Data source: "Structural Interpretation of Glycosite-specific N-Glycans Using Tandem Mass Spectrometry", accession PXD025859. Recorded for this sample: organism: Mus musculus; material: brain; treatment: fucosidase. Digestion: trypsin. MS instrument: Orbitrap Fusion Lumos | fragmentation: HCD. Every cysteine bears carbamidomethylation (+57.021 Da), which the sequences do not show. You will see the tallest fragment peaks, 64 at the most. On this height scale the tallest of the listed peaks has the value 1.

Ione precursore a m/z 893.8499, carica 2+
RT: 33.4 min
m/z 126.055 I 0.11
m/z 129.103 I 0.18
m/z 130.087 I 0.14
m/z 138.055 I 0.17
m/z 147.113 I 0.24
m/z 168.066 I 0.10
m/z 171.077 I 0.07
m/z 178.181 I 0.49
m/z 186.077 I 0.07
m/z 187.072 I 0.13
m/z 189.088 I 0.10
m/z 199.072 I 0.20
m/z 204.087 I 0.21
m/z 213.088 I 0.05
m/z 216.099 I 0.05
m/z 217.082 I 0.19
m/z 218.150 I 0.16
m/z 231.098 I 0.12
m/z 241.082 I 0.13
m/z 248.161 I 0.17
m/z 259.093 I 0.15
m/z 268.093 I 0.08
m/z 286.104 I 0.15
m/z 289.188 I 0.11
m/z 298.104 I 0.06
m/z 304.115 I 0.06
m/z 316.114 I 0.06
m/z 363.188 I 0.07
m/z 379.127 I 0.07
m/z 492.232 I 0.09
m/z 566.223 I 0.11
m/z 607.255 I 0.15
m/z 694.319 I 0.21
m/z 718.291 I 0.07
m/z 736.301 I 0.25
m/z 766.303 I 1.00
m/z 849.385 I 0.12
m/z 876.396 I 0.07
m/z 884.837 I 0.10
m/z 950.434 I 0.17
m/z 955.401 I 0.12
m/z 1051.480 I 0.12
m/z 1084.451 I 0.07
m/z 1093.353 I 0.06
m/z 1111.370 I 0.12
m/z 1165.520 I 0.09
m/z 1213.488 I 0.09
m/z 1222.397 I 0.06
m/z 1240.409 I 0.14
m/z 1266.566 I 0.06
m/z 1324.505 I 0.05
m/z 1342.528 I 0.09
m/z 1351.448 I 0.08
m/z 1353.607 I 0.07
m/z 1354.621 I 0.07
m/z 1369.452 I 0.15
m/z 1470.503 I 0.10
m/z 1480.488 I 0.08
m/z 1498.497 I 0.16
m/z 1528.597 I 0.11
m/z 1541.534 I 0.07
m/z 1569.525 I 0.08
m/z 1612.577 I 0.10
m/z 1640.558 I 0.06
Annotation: 147.113: y1 +K, 218.150: y2 +A, 289.188: y3 +A, 876.396: y8, 1084.451: y10 +E(na)G, 1213.488: y11 +E, 607.255: y11²⁺, 1342.528: y12 +E, 1528.597: y14 +GE, 259.093: b2 +EE, 316.114: b3 +G, 1111.370: b10, 1240.409: b11 +E, 1369.452: b12 +E, 1498.497: b13 +E, 1569.525: b14 +A, 1640.558: b15 +A, 129.103: y1-H2O, 130.087: y1-NH3, 1324.505: y12-H2O, 241.082: b2-H2O, 298.104: b3-H2O, 1093.353: b10-H2O, 1222.397: b11-H2O, 1351.448: b12-H2O, 1480.488: b13-H2O, 231.098: a2, 1470.503: a13, 1541.534: a14, 1612.577: a15, 884.837: p-H2O²⁺
Top candidate: EEGEEEEGAEEEEAAK + a sodium ion in place of a proton (+21.982 Da) (site open) - 0.90
Species: Mus musculus